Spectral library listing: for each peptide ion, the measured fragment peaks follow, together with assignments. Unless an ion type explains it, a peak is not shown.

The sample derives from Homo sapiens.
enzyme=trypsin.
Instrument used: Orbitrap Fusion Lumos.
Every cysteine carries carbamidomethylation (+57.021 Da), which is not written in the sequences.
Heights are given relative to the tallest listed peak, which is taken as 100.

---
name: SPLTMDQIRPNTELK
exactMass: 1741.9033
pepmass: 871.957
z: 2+
peaks:
  147.113: 42  # y1
  157.097: 64  # a2
  185.091: 36  # b2
  211.143: 40  # int. PL
  260.197: 58  # y2
  298.177: 55  # b3
  381.213: 33  # b4-H2O
  399.223: 58  # b4
  586.329: 37  # y5-H2O
  701.387: 45  # y6
  779.914: 35  # y13++
  857.484: 72  # y7
  863.449: 46  # prec-NH3++
  1042.526: 63  # b9
  1098.622: 63  # y9
  1213.643: 80  # y10
  1344.706: 100  # y11
  1445.731: 95  # y12
  1483.693: 65  # b13
Confidence in the match: very high